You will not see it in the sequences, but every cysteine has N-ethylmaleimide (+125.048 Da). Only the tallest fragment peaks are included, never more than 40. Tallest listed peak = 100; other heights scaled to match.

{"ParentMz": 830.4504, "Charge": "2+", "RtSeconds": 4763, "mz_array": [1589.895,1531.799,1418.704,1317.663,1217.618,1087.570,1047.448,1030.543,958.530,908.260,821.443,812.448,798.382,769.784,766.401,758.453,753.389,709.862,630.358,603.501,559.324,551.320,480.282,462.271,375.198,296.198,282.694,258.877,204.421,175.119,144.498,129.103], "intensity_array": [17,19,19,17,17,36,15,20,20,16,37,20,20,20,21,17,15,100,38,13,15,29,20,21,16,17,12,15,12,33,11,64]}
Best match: KITTEEEAKAALAER - 0.99
Elemental formula: C70H122N20O26; Theoretical neutral mass: 1658.8839 Da; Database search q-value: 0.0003; Observed mass: 1658.886 Da; Residues whose order the peaks leave open: T4-E5, E7-A8, A11-L12, A13-E14
Peak assignments: 175.119 is y1, 375.198 is y3, 559.324 is y5, 630.358 is y6, 709.862 is y13(2+), 758.453 is y7, 766.401 is y14(2+), 821.443 is precursor-18(2+), 958.530 is y9, 1030.543 is b9, 1087.570 is y10, 1317.663 is y12, 1418.704 is y13, 1531.799 is y14

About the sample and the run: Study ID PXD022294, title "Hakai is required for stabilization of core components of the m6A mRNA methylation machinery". The sample analysed here came from Drosophila melanogaster. Sample details: strain: S2R+; material: cells; genotype: control knockdown (lacZ dsRNA). Digested with trypsin. The peptide ions were fragmented by HCD; the mass spectrometer was Q Exactive Plus.